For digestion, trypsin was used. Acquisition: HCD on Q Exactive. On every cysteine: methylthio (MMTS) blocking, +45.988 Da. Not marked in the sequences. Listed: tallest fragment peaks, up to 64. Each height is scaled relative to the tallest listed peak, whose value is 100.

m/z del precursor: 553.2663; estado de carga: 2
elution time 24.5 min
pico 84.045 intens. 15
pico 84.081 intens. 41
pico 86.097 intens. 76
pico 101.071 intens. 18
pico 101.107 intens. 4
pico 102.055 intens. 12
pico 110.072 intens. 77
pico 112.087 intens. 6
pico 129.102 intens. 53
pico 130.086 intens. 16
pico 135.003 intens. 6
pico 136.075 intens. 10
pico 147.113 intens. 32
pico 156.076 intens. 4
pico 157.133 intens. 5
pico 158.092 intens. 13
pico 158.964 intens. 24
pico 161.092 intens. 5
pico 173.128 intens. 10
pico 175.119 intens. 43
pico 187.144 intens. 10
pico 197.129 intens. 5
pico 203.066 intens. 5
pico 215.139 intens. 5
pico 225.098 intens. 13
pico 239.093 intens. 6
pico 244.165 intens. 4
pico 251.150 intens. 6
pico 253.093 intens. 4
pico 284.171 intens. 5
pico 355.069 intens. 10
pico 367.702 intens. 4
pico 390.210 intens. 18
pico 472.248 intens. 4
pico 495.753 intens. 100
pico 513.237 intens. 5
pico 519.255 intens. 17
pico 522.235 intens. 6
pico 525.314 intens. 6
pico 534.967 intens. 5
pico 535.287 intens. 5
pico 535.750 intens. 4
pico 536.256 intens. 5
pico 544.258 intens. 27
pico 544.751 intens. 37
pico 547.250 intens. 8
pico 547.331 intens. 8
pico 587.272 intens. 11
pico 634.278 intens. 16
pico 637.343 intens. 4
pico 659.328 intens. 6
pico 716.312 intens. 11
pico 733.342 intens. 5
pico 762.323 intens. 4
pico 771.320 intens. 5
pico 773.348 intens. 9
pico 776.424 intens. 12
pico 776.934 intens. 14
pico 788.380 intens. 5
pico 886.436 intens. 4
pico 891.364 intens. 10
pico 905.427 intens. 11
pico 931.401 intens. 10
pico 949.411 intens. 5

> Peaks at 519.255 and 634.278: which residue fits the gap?
Here the gap is 115.023, a match for aspartate (D) with its residue mass of 115.027.

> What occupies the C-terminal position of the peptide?
Residue: arginine (R).

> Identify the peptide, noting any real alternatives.
- DSLRDESQR [almost certain, 99%]

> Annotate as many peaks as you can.
y1 175.119, y3 390.210, y4 519.255, y5 634.278, y8^2 495.753, b2 203.066, b4 472.248, b5 587.272, b6 716.312, b8 931.401, y1-NH3 158.092, y6-NH3 773.348, y7-NH3 886.436, prec-H2O^2 544.258, prec-NH3^2 544.751, immonium E-H2O 84.045, immonium L/I 86.097, immonium Q 101.071, immonium E 102.055, immonium R-NH3 112.087